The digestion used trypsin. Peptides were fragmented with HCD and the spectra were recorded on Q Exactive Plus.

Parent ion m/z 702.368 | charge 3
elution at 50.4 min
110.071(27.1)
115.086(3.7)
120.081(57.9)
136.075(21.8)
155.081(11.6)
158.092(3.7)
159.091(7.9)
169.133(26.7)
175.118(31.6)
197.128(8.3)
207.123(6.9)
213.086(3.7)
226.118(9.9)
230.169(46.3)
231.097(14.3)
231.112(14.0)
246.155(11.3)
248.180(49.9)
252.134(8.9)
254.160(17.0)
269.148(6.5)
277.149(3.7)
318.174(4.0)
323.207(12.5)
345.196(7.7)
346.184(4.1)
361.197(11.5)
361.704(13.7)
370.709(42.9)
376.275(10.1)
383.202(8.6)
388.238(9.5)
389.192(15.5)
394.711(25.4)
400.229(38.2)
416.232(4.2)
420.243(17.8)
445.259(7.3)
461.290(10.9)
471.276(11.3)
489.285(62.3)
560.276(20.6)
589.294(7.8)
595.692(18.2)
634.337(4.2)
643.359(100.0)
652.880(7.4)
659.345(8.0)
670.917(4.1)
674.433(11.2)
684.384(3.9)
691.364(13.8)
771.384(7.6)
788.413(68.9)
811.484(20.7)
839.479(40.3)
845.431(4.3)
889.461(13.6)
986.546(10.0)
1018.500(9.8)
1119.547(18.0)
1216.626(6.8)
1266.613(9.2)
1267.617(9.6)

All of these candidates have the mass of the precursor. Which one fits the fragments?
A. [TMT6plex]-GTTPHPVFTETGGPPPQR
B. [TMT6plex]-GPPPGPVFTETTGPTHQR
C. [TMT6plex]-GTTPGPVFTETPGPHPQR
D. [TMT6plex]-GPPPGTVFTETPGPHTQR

C
b and y ions matched: 4 for A, 1 for B, 19 for C and 1 for D.

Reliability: 99%
What each peak is: Imm-H = 110.071, Imm-F = 120.081, int(PG) = 155.081, y1-NH3 = 158.092, int(PV-CO) = 169.133, y1 = 175.118, int(PV) = 197.128, int(TE-H2O) = 213.086, int(PQ) = 226.118, tag ion = 230.169, int(TE) = 231.097, int(PGP) = 252.134, y4++ = 269.148, y6++ = 346.184, y3-NH3 = 383.202, b2 = 388.238, int(PGPH) = 389.192, y7++ = 394.711, y3 = 400.229, a3 = 461.290, b3-H2O = 471.276, b3 = 489.285, y10++ = 560.276, y5 = 634.337, b5 = 643.359, y6 = 691.364, y7-NH3 = 771.384, y7 = 788.413, a7 = 811.484, b7 = 839.479, y8 = 889.461, b8 = 986.546, y9 = 1018.500, y10 = 1119.547, b10 = 1216.626, y11 = 1266.613, y11 M+1 = 1267.617